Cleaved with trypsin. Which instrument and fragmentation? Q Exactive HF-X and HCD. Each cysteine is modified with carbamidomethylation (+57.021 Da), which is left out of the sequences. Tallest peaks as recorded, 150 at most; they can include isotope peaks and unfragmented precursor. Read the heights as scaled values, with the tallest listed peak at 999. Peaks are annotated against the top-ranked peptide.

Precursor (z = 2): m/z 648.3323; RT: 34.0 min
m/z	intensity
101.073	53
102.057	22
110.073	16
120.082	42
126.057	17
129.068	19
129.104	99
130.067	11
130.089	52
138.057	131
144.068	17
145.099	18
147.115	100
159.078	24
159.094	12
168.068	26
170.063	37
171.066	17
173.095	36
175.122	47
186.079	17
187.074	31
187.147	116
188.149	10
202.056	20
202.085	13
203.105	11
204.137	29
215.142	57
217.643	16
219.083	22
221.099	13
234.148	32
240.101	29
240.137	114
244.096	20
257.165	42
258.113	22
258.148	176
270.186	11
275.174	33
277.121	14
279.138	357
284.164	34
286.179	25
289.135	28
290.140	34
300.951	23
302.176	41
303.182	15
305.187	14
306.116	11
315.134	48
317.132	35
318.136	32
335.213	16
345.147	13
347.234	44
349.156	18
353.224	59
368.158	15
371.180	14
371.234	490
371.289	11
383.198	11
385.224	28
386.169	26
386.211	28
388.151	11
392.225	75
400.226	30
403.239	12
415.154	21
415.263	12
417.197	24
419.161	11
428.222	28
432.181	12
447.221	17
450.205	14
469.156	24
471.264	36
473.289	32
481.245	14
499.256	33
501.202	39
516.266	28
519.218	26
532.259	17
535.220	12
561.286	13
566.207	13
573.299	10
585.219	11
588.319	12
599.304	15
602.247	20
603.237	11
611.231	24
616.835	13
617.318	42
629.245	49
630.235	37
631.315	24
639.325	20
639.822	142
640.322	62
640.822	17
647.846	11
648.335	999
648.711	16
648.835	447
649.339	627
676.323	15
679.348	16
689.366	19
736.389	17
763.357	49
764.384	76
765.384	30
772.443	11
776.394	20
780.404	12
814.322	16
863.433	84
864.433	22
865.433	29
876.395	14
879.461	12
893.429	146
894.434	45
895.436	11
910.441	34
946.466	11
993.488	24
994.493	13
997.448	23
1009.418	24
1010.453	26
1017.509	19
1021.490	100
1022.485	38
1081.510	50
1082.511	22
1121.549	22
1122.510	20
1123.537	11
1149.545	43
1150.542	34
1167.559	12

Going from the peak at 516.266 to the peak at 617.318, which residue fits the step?
The step is 101.052; threonine (T) has residue mass 101.048 and matches it.

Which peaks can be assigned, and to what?
147.115: y1+, 275.174: y2+, 403.239: y3+, 679.348: y5+, 780.404: y6+, 879.461: y7+, 417.197: b3+, 516.266: b4+, 617.318: b5+, 764.384: b6+, 893.429: b7+, 447.221: b7++, 1021.490: b8+, 1149.545: b9+, 129.104: y1-H2O+, 130.089: y1-NH3+, 257.165: y2-H2O+, 258.148: y2-NH3+, 385.224: y3-H2O+, 386.211: y3-NH3+, 1121.549: y9-H2O+, 599.304: b5-H2O+, 876.395: b7-NH3+, 736.389: a6+, 865.433: a7+, 993.488: a8+, 639.325: precursor-H2O++, 639.822: precursor-NH3++, 648.335: precursor++, 368.158: int EQQ-H2O, 386.169: int EQQ, 101.073: immonium Q, 102.057: immonium E, 120.082: immonium F, 640.322: precursor-NH3++ isotope, 640.822: precursor-NH3++ 2nd isotope, 648.835: precursor++ isotope, 649.339: precursor++ 2nd isotope, 765.384: b6+ isotope, 894.434: b7+ isotope, 895.436: b7+ 2nd isotope, 994.493: a8+ isotope, 1022.485: b8+ isotope, 1150.542: b9+ isotope

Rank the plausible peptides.
RMEVTFEQQK (near certain)
Further peaks fit a co-eluting peptide: DANSFSDDAVEK, charge 2, m/z 649.29; its peaks: 187.074: b2+, 388.151: b4+, 535.220: b5+, 676.323: y6+, 763.357: y7+